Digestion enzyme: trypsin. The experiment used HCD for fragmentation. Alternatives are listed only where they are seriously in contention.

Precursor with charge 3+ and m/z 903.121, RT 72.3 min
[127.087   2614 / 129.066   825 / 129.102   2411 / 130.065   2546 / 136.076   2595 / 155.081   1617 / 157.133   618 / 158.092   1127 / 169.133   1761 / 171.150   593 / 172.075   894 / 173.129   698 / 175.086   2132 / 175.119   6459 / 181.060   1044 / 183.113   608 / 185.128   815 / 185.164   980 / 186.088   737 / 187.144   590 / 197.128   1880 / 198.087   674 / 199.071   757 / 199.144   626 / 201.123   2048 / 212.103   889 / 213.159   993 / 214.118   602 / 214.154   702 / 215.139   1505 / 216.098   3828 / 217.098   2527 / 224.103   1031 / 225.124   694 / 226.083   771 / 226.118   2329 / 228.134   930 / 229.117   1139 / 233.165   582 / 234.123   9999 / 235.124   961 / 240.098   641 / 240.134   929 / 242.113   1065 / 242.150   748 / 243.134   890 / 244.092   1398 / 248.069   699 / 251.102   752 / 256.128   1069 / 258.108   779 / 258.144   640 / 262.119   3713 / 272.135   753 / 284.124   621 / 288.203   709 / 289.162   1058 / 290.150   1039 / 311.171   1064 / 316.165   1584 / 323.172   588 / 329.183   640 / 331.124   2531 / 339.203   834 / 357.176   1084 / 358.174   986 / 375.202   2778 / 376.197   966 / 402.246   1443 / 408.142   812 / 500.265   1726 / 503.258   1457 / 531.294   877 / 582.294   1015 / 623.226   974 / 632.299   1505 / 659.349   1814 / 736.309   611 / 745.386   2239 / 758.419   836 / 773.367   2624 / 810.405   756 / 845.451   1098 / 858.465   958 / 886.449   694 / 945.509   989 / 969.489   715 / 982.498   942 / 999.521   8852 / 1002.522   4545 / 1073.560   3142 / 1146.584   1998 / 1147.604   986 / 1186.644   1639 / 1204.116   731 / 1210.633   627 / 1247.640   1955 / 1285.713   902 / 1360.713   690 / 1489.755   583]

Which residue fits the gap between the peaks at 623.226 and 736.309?
The residue matching the gap of 113.083 is leucine or isoleucine (L/I), residue mass 113.084.

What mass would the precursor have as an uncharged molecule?
From (m/z − 1.00728) × 3 we get 2706.341 Da.

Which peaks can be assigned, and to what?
{"175.119": "y1", "1002.522": "y9", "216.098": "b2", "1073.560": "y10", "375.202": "y3", "136.076": "Y immonium", "331.124": "b3", "745.386": "y6", "1186.644": "y11", "632.299": "y5", "503.258": "y4", "158.092": "y1-NH3", "945.509": "y8", "358.174": "y3-NH3", "623.226": "b5", "858.465": "y7", "240.134": "int(TGV-H2O)", "1285.713": "y12", "408.142": "int(DYE)", "199.071": "b2-NH3", "242.150": "int(LAG)", "198.087": "b2-H2O", "329.183": "int(LAGS)", "258.144": "int(TGV)", "736.309": "b6"}

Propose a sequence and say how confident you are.
SQDYEIGDGTTGVVVLAGSLLEQAER
How sure: 0.99